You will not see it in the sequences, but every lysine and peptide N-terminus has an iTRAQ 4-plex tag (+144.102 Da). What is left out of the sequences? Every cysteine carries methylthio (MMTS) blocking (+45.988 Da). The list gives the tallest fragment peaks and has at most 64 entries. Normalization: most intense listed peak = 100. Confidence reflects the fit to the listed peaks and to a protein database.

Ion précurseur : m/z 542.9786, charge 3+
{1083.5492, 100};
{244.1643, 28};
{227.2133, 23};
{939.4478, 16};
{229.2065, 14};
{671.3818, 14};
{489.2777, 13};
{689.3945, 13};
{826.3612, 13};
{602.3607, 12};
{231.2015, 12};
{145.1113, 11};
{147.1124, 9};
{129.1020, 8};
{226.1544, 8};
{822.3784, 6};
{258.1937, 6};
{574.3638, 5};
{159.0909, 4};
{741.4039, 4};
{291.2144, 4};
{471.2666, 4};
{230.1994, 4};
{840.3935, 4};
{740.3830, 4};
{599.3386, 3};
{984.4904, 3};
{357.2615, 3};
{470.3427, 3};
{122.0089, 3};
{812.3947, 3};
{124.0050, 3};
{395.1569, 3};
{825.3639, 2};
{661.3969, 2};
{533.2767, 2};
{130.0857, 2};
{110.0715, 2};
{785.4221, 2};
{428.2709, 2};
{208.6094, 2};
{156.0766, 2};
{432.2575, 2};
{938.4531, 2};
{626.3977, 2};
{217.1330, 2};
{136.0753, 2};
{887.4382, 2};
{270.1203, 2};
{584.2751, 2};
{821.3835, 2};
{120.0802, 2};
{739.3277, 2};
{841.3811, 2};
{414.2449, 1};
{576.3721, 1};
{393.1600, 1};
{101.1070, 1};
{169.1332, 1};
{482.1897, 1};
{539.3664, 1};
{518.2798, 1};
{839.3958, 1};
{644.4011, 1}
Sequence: VLISSPTWGNHK (90%)
Molecular formula: C69[13C]6H119N19[15N]2O19
Monoisotopic mass: 1625.9133 Da
Backbone bonds with an ion: 7 of 11
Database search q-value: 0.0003
Precursor neutral mass: 1625.914 Da
Ion assignments:
{1083.5492, 100} <n/a>;
{244.1643, 28} <n/a>;
{227.2133, 23} <n/a>;
{939.4478, 16} <n/a>;
{229.2065, 14} <n/a>;
{671.3818, 14} <n/a>;
{489.2777, 13} <n/a>;
{689.3945, 13} <n/a>;
{826.3612, 13} <n/a>;
{602.3607, 12} <n/a>;
{231.2015, 12} <n/a>;
{145.1113, 11} <n/a>;
{147.1124, 9} <n/a>;
{129.1020, 8} <n/a>;
{226.1544, 8} <n/a>;
{822.3784, 6} <n/a>;
{258.1937, 6} <n/a>;
{574.3638, 5} <n/a>;
{159.0909, 4} <Imm-W>;
{741.4039, 4} <n/a>;
{291.2144, 4} <y1>;
{471.2666, 4} <n/a>;
{230.1994, 4} <n/a>;
{840.3935, 4} <n/a>;
{740.3830, 4} <n/a>;
{599.3386, 3} <y4>;
{984.4904, 3} <n/a>;
{357.2615, 3} <b2>;
{470.3427, 3} <b3>;
{122.0089, 3} <n/a>;
{812.3947, 3} <n/a>;
{124.0050, 3} <n/a>;
{395.1569, 3} <n/a>;
{825.3639, 2} <n/a>;
{661.3969, 2} <n/a>;
{533.2767, 2} <n/a>;
{130.0857, 2} <n/a>;
{110.0715, 2} <Imm-H>;
{785.4221, 2} <y5>;
{428.2709, 2} <y2>;
{208.6094, 2} <n/a>;
{156.0766, 2} <n/a>;
{432.2575, 2} <n/a>;
{938.4531, 2} <n/a>;
{626.3977, 2} <b5-H2O>;
{217.1330, 2} <n/a>;
{136.0753, 2} <n/a>;
{887.4382, 2} <n/a>;
{270.1203, 2} <n/a>;
{584.2751, 2} <n/a>;
{821.3835, 2} <n/a>;
{120.0802, 2} <n/a>;
{739.3277, 2} <n/a>;
{841.3811, 2} <n/a>;
{414.2449, 1} <n/a>;
{576.3721, 1} <n/a>;
{393.1600, 1} <n/a>;
{101.1070, 1} <n/a>;
{169.1332, 1} <n/a>;
{482.1897, 1} <n/a>;
{539.3664, 1} <b4-H2O>;
{518.2798, 1} <n/a>;
{839.3958, 1} <n/a>;
{644.4011, 1} <b5>

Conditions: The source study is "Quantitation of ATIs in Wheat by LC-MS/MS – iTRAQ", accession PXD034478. Species in the dataset: Triticum aestivum and Triticum turgidum subsp. durum. The sample: material: wholemeal flour (grain); extract: total extractable protein (50% 1-propanol, Tris-HCl, DTT), tryptic peptides; itraq mix: control cultivar (114, 116) and ATI-silenced line (115, 117). The proteins were cleaved with trypsin. Spectra from Q Exactive HF.